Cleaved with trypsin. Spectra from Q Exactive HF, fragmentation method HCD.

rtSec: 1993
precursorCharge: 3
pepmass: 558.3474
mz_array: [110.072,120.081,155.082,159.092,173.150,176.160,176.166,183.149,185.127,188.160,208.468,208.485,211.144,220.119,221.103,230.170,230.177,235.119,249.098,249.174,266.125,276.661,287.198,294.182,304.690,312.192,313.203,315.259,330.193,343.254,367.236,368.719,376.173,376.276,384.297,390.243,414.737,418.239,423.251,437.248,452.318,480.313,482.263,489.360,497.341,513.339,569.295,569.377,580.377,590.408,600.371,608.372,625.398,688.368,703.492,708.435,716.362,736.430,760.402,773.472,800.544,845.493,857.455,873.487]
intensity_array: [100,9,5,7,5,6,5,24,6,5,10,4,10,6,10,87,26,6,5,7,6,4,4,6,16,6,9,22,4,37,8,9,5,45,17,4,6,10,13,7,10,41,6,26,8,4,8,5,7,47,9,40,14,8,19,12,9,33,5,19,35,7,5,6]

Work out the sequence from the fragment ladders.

The precursor sits at m/z 558.3474 with charge 3+, so the neutral mass is 1672.020 Da.

For the y series, read from the C-terminus and start from water plus a proton (19.018):
y1 376.276: +357.258 = K(+229.16)
y2 489.360: +113.084 = L/I
y3 590.408: +101.048 = T
y4 703.492: +113.084 = L/I
y5 800.544: +97.052 = P
Last y -> MH+ (whole peptide): 872.48 = a stretch of undetermined residues

For the b series, read from the N-terminus and start from a proton (1.007):
b1 343.254: +342.247 = L/I with the terminal +229.16
b2 480.313: +137.059 = H
b3 608.372: +128.059 = Q
b4 736.430: +128.058 = Q
b5 873.487: +137.057 = H

Answer: the peptide is (tmt)-LHQQHPLTLK(tmt), with calculated mass 1672.019 Da. The masses do not tell L from I, so that choice is not read from the ladders.

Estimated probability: 0.99
Assigned peaks: imm. H 110.072, internal-PL-CO 183.149, internal-PL 211.144, cleaved tag 230.170, internal-HP 235.119, internal-HQ 266.125, internal-PLT-H2O 294.182, b3 2+ 304.690, internal-PLT 312.192, a1 315.259, b1 343.254, b4 2+ 368.719, y1 376.276, b5 2+ 437.248, a2 452.318, b2 480.313, y2 489.360, a3 580.377, y3 590.408, b3 608.372, y4 703.492, a4 708.435, b4 736.430, y5 800.544, a5 845.493, b5 873.487